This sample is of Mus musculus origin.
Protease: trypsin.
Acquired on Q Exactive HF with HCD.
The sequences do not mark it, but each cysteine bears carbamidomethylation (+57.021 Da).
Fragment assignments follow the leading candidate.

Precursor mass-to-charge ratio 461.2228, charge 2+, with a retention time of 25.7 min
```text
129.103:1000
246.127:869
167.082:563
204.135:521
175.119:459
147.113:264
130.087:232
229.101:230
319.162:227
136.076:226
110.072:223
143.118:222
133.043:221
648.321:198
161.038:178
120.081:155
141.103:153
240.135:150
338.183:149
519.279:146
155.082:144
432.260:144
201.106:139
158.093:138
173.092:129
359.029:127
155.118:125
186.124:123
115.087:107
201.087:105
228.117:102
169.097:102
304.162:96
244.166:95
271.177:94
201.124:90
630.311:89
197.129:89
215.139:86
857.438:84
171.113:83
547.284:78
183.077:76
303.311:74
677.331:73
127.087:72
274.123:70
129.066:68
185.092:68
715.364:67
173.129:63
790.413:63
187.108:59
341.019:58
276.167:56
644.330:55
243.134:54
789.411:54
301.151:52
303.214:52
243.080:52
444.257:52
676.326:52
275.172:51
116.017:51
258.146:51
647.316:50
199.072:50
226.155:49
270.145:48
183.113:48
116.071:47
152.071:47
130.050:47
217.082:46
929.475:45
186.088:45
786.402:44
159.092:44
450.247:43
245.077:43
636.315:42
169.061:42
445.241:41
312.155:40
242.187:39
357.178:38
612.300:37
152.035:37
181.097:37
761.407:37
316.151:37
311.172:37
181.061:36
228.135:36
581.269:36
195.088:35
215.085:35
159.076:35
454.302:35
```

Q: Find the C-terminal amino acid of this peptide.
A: Residue: lysine (K).

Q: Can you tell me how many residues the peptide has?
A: It contains 8 residues.

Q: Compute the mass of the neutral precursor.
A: From (m/z − 1.00728) × 2 we get 920.431 Da.

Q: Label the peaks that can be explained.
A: y1 +K at 147.113, y2 +G at 204.135, y3 +D at 319.162, y5 +SL at 519.279, y6 +E at 648.321, y7 +I at 761.407, b2 +CI at 274.123, y1-18 at 129.103, y1-17 at 130.087, y2-18 at 186.124, y2-17 at 187.108, y3-18 at 301.151, y6-18 at 630.311, y6-17^2 at 316.151, a1 at 133.043, a2 at 246.127

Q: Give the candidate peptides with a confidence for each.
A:
1) CIESLDGK: 99%
Looks chimeric with: EMEAELEDERK (3+, m/z 460.21): y2 at 303.214, y3 at 432.260, y4 at 547.284, y5 at 676.326, y6 at 789.411